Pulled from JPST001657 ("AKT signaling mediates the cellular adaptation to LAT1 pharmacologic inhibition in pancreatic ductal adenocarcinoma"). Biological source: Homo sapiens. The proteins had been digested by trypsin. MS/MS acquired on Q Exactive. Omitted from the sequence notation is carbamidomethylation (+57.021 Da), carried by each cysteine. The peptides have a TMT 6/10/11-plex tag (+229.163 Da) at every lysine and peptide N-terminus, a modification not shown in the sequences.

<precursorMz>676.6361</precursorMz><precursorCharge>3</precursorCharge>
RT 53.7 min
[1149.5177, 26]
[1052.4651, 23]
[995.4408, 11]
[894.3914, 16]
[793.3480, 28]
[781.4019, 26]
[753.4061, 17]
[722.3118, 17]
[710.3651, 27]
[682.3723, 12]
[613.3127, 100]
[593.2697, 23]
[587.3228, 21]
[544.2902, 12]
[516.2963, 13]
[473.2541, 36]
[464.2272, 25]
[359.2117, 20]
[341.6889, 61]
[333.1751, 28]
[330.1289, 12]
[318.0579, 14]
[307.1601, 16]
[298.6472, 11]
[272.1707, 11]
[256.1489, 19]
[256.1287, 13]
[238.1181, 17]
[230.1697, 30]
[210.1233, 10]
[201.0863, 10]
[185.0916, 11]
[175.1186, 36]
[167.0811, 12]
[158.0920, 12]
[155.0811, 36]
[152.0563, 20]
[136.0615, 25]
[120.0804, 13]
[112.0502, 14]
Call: ENAS[Phospho]PAPGTTAEEAMSR 99%
Elemental formula: C76[13C]4H132N22[15N]O34PS
Bond coverage: 12 of 16
From protein: Large proline-rich protein BAG6 (BAG6, P46379)
Protein positions: 970-986
Protein's organism: Homo sapiens
Order not shown by the fragments: S4-A6, A14-S16
What each peak is: 175.1186 y1; 464.2272 y4; 593.2697 y5; 722.3118 y6; 793.3480 y7; 894.3914 y8; 995.4408 y9; 1052.4651 y10; 1149.5177 y11; 359.2117 b1; 473.2541 b2; 544.2902 b3; 158.0920 y1-NH3; 613.3127 b4-H3PO4; 710.3651 b5-H3PO4; 781.4019 b6-H3PO4; 516.2963 a3; 155.0811 internal PG; 201.0863 internal AE; 238.1181 internal PGT-H2O; 256.1287 internal PGT; 330.1289 internal AEE; 230.1697 cleaved tag